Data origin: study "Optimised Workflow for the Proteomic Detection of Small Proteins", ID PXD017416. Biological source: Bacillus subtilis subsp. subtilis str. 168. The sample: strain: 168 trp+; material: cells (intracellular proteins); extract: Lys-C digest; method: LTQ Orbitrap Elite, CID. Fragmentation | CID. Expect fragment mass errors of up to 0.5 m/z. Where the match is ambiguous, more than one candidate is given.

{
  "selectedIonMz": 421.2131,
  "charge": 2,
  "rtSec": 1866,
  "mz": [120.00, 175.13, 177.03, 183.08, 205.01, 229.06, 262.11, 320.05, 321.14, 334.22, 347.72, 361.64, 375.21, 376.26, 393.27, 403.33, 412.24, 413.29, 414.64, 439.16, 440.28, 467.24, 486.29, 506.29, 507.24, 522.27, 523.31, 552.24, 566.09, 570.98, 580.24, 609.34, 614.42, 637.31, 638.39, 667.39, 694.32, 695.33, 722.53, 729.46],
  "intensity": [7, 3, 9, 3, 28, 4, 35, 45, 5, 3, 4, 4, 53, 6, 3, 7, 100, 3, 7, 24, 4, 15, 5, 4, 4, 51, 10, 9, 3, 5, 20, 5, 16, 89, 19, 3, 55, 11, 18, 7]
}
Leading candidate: FGDFISR
Reliability: 99%
Elemental formula: C39H56N10O11
Theoretical neutral mass: 840.4130 Da
Precursor mass error: -1.6 ppm
Share of listed intensity explained: 83%
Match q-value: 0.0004
Protein: Peptidoglycan DL-endopeptidase CwlO (cwlO, P40767)
Position in protein: 147-153
Cleavage: one end was not made by the enzyme
Stretches of unproven order: none
Annotated peaks: 175.13 y1, 177.03 a2, 205.01 b2, 262.11 y2, 320.05 b3, 347.72 y6²⁺, 375.21 y3, 376.26 y3 13C, 412.24 prec-H2O²⁺, 439.16 a4, 467.24 b4, 522.27 y4, 523.31 y4 13C, 552.24 a5, 580.24 b5, 637.31 y5, 638.39 y5 13C, 667.39 b6, 694.32 y6, 695.33 y6 13C